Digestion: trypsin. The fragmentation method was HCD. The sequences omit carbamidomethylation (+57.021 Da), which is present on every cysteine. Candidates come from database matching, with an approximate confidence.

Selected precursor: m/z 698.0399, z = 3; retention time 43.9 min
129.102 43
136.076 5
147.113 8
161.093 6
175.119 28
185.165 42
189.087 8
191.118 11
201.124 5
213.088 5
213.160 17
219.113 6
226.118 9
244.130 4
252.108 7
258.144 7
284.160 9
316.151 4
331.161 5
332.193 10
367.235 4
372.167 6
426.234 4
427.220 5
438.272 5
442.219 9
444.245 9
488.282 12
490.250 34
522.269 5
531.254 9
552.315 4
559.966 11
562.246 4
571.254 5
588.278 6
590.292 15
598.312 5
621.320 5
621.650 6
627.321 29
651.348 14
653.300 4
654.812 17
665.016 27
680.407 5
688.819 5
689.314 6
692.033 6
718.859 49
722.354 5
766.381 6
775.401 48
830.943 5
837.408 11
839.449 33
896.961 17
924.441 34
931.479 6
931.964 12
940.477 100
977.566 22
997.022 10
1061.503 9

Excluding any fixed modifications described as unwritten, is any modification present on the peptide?
No, there is none to report.

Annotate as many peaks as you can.
940.477  y16++
718.859  y12++
775.401  y13++
185.165  a2
490.250  y8++
839.449  y14++
627.321  y16+++
175.119  y1
665.016  y17+++
654.812  y11++
896.961  y15++
213.160  b2
590.292  y10++
931.964  y16-NH3++
191.118  int FA-CO
997.022  y17++
444.245  int LSDK
258.144  int KE
692.033  precursor-H2O+++
219.113  int FA
931.479  y16-H2O++
830.943  y14-NH3++
598.312  y15+++
201.124  int LS
331.161  int SDK
522.269  y4
316.151  int LSD
244.130  int DK

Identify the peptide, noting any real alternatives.
1. VLSDKLKEAETRAEFAER, 99%